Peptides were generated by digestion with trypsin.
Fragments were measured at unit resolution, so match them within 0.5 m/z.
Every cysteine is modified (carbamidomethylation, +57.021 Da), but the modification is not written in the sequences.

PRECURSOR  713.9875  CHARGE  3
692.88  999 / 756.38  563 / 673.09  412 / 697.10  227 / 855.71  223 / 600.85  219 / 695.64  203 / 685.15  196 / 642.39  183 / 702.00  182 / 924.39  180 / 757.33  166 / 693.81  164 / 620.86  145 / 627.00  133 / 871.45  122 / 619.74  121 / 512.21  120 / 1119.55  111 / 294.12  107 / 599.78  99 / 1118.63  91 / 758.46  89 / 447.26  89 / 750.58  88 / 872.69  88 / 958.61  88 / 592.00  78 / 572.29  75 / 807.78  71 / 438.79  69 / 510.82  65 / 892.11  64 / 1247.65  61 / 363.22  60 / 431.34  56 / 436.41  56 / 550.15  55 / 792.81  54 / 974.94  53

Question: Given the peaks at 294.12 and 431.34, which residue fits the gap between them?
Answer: Here the gap is 137.22, a match for histidine (H) with its residue mass of 137.06.

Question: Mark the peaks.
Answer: 294.12: b(2), 363.22: y(3), 431.34: b(3), 436.41: y(8)^2, 447.26: b(7)^2, 512.21: b(8)^2, 592.00: b(9)^2, 685.15: y(6), 692.88: y(12)^2, 750.58: y(13)^2, 756.38: b(6), 757.33: b(6) isotope, 855.71: y(15)^2, 871.45: y(8), 924.39: y(16)^2, 958.61: y(9), 1118.63: y(10), 1247.65: y(11)

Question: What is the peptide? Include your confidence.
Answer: HRHPLDHECSGEGHQTSR (near certain, 99%)

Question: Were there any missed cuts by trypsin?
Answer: Missed cleavage count: 1; located after R2.

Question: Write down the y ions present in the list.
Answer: y3, y6, y8, y9, y10, y11, y12, y13, y15 and y16.

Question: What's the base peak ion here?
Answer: mz=692.88; ion=y(12)^2; description=the last 12 residues (HECSGEGHQTSR), charge 2+

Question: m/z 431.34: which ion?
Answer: m/z 431.34 is due to b(3), that is, the first 3 residues (HRH), charge 1+.